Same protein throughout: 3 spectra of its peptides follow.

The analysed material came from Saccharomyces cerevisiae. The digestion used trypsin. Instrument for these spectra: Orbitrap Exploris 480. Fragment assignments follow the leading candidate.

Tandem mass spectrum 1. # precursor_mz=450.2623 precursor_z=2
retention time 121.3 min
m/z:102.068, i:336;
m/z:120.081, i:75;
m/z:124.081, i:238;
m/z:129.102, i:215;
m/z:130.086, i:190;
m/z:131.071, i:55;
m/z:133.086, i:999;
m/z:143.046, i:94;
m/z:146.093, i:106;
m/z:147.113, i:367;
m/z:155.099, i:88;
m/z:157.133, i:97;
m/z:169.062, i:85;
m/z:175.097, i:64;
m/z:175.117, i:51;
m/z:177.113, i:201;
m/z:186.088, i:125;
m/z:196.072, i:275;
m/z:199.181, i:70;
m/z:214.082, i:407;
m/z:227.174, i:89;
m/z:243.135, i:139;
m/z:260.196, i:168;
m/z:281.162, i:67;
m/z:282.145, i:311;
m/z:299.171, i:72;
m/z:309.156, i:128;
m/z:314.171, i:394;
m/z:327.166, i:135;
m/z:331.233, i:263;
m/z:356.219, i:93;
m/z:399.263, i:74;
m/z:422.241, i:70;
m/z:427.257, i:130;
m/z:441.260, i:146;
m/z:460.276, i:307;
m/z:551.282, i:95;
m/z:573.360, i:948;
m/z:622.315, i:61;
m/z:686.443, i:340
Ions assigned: y1-H2O (129.102); y1-NH3 (130.086); b1 (143.046); y1 (147.113); a2 (186.088); b2-H2O (196.072); internal LL-CO (199.181); b2 (214.082); internal LL (227.174); internal LE (243.135); y2 (260.196); a3 (299.171); b3-H2O (309.156); internal LEA (314.171); b3 (327.166); y3 (331.233); internal LLE (356.219); b4-H2O (422.241); internal ALLE (427.257); p-H2O²⁺ (441.260); y4 (460.276); b5-H2O (551.282); y5 (573.360); b6-H2O (622.315); y6 (686.443)
Peptide: [Formyl]-NALLEAIK
Estimated confidence: fairly confident

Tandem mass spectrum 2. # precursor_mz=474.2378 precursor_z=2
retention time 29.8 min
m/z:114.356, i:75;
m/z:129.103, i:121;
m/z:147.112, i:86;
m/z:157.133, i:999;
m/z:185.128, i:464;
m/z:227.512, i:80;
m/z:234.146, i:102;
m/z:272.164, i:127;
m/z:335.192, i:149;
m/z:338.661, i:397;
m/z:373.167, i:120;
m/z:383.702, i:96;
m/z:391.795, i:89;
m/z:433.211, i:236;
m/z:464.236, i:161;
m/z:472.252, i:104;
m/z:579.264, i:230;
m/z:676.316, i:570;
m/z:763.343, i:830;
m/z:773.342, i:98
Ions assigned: y1-H2O (129.103); y1 (147.112); a2 (157.133); b2 (185.128); y2 (234.146); b3 (272.164); y3 (335.192); y6²⁺ (338.661); y7-H2O²⁺ (373.167); y4 (464.236); y5 (579.264); y6 (676.316); y7 (763.343)
Peptide: ALSPN[Deamidated]ETSK
Estimated confidence: confident

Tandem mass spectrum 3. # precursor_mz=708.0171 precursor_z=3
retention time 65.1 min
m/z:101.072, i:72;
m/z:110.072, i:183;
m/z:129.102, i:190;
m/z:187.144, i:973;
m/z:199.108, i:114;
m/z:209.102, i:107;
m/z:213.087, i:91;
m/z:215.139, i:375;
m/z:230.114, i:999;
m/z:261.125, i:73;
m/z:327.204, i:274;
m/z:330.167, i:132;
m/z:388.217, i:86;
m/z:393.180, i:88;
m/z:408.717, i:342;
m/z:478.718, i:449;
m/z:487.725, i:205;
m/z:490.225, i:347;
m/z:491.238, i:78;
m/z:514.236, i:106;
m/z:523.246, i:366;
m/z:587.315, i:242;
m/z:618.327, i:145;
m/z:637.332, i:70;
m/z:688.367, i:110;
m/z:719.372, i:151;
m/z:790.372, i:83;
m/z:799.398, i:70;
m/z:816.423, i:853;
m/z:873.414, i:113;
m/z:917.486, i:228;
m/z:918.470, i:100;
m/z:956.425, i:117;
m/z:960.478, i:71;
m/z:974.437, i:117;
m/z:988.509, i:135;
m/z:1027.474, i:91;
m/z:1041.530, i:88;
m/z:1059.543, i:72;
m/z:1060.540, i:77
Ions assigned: imm Q (101.072); a2 (187.144); internal TP (199.108); y2-NH3 (213.087); b2 (215.139); y2 (230.114); internal PY (261.125); internal PTK (327.204); b3 (330.167); y3 (393.180); y7²⁺ (408.717); y4 (490.225); y5 (618.327); y6 (719.372); b8 (790.372); y7-NH3 (799.398); y7 (816.423); y8 (917.486); b10-H2O (974.437); y9 (988.509); y10-H2O (1041.530); y10 (1059.543); y10+i (1060.540)
Peptide: TLDGQSSTTTAAATPTKPYPN
Estimated confidence: confident

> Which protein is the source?
Small ribosomal subunit protein uS2m (MRP4, P32902).

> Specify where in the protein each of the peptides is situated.
TLDGQSSTTTAAATPTKPYPN (111-131), ALSPNETSK (305-313), NALLEAIK (330-337).

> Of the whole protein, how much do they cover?
Covered residues: 38/394 (10%).